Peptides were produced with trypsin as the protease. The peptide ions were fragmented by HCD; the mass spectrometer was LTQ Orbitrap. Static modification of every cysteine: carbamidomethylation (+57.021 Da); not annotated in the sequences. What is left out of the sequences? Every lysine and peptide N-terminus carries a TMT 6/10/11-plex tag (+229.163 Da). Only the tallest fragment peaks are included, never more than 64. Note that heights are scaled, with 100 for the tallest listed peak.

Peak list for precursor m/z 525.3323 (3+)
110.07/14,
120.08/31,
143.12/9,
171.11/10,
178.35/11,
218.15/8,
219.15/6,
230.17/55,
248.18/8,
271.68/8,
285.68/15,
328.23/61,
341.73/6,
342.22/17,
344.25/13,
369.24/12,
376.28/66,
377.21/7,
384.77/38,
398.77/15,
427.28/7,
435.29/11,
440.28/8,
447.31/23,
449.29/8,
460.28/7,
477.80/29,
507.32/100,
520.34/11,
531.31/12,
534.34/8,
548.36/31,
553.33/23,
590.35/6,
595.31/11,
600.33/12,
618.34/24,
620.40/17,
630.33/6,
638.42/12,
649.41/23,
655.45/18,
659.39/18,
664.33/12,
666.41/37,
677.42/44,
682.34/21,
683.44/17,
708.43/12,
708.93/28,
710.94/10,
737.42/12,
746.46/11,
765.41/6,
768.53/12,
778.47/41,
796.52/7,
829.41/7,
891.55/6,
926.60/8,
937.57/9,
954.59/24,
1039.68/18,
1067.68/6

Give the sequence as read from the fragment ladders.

Precursor m/z 525.3323 at 3+ works out to 1572.975 Da neutral mass.

The y ladder begins at 19.018 (water plus a proton) and is read from the C-terminus:
y1 376.28: +357.26 = K(+229.16)
y2 507.32: +131.04 = M
y3 620.40: +113.08 = L/I
y4 677.42: +57.02 = G
y5 778.47: +101.05 = T
y6 891.55: +113.08 = L/I
Final y -> MH+: 682.43 = a gap that this step does not resolve

Beginning at a proton (1.007), read the b ions from the N-terminus:
b(n) 683.44: +682.43 = a gap that this step does not resolve
b(n) 796.52: +113.08 = L/I
b(n) 954.59: +158.07 = possibly A + S, or G + T
b(n) 1067.68: +113.09 = L/I
From the final b ion to the full peptide (MH+, water subtracted): 488.29 = possibly K(+229.16) + M

Together the steps give <gap 682.43>LTGLMK, with each open stretch written as its mass. Each L may be isoleucine.

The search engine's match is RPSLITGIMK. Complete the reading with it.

Gap 682.43 -> (+229.16)-RPSL (682.433)
The whole peptide comes to 1572.979 Da, against 1572.975 measured.

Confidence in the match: almost certain, 99%
Peak identities: 376.28 (y1); 507.32 (y2); 620.40 (y3); 677.42 (y4); 778.47 (y5); 891.55 (y6); 285.68 (b3 2+); 683.44 (b4); 342.22 (b4 2+); 796.52 (b5); 398.77 (b5 2+); 449.29 (b6 2+); 954.59 (b7); 477.80 (b7 2+); 1067.68 (b8); 534.34 (b8 2+); 553.33 (b3-NH3); 666.41 (b4-NH3); 440.28 (b6-H2O 2+); 937.57 (b7-NH3); 655.45 (a4); 768.53 (a5); 926.60 (a7); 1039.68 (a8); 143.12 (internal-GI-CO); 171.11 (internal-GI); 230.17 (whole tag)